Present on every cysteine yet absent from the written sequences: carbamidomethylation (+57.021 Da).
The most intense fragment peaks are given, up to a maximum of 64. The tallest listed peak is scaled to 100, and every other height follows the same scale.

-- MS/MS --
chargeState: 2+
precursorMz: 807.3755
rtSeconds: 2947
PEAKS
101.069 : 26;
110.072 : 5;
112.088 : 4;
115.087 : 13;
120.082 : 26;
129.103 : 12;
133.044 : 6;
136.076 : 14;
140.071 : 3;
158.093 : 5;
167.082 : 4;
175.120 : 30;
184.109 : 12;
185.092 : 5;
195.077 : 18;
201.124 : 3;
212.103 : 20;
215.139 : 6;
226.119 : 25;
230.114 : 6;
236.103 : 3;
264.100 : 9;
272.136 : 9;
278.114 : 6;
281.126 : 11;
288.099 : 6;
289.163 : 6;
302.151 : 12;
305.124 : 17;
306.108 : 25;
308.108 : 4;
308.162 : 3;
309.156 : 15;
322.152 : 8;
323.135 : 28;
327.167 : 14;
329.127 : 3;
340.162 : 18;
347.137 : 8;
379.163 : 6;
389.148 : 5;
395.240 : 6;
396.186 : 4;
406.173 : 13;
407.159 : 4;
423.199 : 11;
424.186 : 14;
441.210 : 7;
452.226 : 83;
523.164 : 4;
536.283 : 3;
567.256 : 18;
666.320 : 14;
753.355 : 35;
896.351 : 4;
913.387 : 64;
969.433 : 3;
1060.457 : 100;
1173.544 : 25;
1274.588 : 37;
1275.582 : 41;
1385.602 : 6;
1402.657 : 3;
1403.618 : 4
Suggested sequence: NPQTLFCSVDYNR
Estimated confidence: 99%
Also possible: none found
Modifications: only the fixed ones
Chemical formula: C69H104N20O23S
Share of listed intensity explained: 77%
Backbone bonds with an ion: 11 of 12
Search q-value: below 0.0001
Protein: Methyl-accepting transducer domain-containing protein (HMPREF9195_01972, A0AA87NPC6)
Position in protein: 144-156
Precursor neutral mass: 1612.736 Da
Fragment ions:
- 112.088: imm(R-NH3)
- 120.082: imm(F)
- 133.044: imm(C(cam))
- 136.076: imm(Y)
- 158.093: y1-NH3
- 175.120: y1
- 184.109: a2
- 195.077: b2-NH3
- 212.103: b2
- 215.139: internal TL
- 226.119: internal PQ
- 230.114: internal QT
- 272.136: y2-NH3
- 278.114: internal YN
- 289.163: y2
- 308.108: internal FC
- 309.156: internal PQT-H2O
- 322.152: b3-H2O
- 323.135: b3-NH3
- 327.167: internal PQT
- 329.127: internal CSV-H2O
- 340.162: b3
- 347.137: internal CSV
- 423.199: b4-H2O
- 424.186: b4-NH3
- 441.210: b4
- 452.226: y3
- 536.283: b5-H2O
- 567.256: y4
- 666.320: y5
- 753.355: y6
- 913.387: y7
- 1060.457: y8
- 1173.544: y9
- 1274.588: y10
- 1275.582: y10 13C
- 1402.657: y11

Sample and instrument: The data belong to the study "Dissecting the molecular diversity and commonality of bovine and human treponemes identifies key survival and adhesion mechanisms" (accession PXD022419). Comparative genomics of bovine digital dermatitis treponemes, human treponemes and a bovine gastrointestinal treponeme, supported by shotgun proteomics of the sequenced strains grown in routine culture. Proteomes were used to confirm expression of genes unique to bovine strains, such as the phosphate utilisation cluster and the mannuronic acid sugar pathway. Sample details: material: cell pellet. enzyme=trypsin. MS/MS acquired on Q Exactive.